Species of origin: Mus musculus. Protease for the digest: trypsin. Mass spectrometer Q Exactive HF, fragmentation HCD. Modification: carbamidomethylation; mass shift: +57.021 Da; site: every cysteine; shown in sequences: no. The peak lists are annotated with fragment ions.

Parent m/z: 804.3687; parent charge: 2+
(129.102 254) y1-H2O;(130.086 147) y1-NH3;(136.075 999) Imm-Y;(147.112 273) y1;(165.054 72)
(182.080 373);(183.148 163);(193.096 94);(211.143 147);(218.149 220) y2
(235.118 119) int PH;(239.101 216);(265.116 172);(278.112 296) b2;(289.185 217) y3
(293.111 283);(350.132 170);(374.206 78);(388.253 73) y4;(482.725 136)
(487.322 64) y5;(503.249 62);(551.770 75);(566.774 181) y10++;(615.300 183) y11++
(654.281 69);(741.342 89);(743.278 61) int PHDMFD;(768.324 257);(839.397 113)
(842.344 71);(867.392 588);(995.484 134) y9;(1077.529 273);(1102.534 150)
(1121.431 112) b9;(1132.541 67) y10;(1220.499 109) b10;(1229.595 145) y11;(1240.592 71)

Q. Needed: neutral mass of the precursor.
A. 1606.723 Da, found by subtracting 1.00728 from the m/z and multiplying the difference by 2.

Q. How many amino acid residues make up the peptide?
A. It has 14 residues.

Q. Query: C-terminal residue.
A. K = lysine.

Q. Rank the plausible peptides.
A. YNTPHDMFDVVAAK (prob. 0.90)